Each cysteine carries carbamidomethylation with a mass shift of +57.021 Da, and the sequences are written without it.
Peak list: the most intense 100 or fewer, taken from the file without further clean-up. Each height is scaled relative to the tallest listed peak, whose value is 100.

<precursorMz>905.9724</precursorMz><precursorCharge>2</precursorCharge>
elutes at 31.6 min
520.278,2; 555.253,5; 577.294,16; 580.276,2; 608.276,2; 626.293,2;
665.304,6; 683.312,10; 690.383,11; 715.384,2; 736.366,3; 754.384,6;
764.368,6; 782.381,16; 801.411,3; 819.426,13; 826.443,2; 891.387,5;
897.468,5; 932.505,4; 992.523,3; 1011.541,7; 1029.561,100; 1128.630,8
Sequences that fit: {"VGGSTH[+15.9949]QVPIEIGSTQGK": 0.35}
Matched peaks: 520.278: y5, 555.253: b6, 577.294: y6, 665.304: b7-H2O, 683.312: b7, 690.383: y7, 754.384: a8, 764.368: b8-H2O, 782.381: b8, 801.411: y8-H2O, 819.426: y8, 897.468: precursor-NH3^2, 932.505: y9, 992.523: b10, 1011.541: y10-H2O, 1029.561: y10, 1128.630: y11

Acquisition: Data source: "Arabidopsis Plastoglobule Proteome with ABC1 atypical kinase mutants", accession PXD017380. Source species: Arabidopsis thaliana. Sample details: strain: Col-0; time: 2.5 weeks growth; medium: soil, 16 hour photoperiod. Digestion protease: trypsin. The instrument used was Q Exactive.